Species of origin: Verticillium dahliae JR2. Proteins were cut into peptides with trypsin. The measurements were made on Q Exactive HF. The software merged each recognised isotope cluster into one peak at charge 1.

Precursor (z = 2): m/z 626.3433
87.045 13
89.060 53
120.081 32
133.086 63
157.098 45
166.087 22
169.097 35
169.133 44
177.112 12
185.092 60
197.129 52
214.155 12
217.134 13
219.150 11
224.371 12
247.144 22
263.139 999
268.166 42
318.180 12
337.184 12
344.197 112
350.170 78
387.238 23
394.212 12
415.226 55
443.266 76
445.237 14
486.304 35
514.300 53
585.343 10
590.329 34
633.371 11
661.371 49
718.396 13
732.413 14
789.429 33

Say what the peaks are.
166.087	y1 +F
263.139	y2 +P
350.170	y3 +S
169.097	b2 +AP
268.166	b3 +V
514.300	b5 +FV
661.371	b6 +F
732.413	b7 +A
789.429	b8 +G
445.237	y4-18
486.304	a5
157.098	SP-28 internal
169.133	PV-28 internal
185.092	SP internal
197.129	PV internal
219.150	VF-28 internal
247.144	VF internal
318.180	VFA internal
344.197	PVF internal
394.212	FVF internal
443.266	PVFV internal
120.081	Imm-F

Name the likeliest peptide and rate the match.
APVFVFAGLSPF 99%

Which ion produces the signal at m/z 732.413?
It is b7 at m/z 732.413: the first 7 residues (APVFVFA), charge 1+.

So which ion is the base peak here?
For m/z 263.139, the assignment is y2: the last 2 residues (PF), charge 1+.